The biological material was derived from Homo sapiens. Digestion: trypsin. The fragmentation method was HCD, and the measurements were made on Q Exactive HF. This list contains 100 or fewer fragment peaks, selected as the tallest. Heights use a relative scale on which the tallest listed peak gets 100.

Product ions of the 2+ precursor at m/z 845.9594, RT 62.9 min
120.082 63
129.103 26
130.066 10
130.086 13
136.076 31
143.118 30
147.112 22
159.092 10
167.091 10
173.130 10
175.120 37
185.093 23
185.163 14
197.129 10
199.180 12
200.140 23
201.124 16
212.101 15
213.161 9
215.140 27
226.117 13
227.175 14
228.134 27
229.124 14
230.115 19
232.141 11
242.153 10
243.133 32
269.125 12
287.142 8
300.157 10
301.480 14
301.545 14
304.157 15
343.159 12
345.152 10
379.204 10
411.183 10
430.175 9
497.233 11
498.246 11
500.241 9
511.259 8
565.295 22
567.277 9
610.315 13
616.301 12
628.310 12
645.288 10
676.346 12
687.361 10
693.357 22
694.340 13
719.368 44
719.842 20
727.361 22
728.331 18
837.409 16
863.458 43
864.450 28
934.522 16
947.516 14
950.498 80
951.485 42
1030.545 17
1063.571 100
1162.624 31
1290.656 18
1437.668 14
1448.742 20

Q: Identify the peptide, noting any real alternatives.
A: {"IEGTQVLSGIQWFGR": "99%"}

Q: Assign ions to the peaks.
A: [(175.120, "y1 +R"), (232.141, "y2 +G"), (379.204, "y3 +F"), (565.295, "y4 +W"), (693.357, "y5 +Q"), (863.458, "y7 +GI"), (950.498, "y8 +S"), (1063.571, "y9 +L"), (1162.624, "y10 +V"), (1448.742, "y13 +GTQ"), (243.133, "b2 +IE"), (300.157, "b3 +G"), (687.361, "y12-H2O 2+"), (511.259, "b5-H2O"), (610.315, "b6-H2O"), (215.140, "a2"), (120.082, "imm(F)"), (159.092, "imm(W)")]

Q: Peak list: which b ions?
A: b2 and b3.

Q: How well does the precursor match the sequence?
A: Compared with the calculated m/z (845.9492), the error amounts to +12.1 ppm.